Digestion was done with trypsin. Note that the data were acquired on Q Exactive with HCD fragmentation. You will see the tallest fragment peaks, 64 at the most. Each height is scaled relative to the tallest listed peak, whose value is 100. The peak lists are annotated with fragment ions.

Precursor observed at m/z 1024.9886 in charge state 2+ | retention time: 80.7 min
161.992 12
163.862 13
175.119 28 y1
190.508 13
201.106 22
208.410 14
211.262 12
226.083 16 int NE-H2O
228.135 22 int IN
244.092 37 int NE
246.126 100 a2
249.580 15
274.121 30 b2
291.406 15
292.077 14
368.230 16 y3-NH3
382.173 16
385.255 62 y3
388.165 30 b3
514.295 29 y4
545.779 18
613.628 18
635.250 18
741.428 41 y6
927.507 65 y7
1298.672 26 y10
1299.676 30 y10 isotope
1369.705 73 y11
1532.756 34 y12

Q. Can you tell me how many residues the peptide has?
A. The peptide has 16 residues.

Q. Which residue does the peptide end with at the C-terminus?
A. Arginine, written R.

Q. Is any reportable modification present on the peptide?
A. Yes. Modification(s): carbamidomethylation on C1.

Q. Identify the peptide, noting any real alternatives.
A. C[Carbamidomethyl]INEYAEEIWNIEPLR - very strong, 99%

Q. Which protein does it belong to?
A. Alpha-1,4 glucan phosphorylase (MMYC01_204642, A0A175W322), residues 865 to 880.

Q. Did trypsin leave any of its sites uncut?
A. Zero.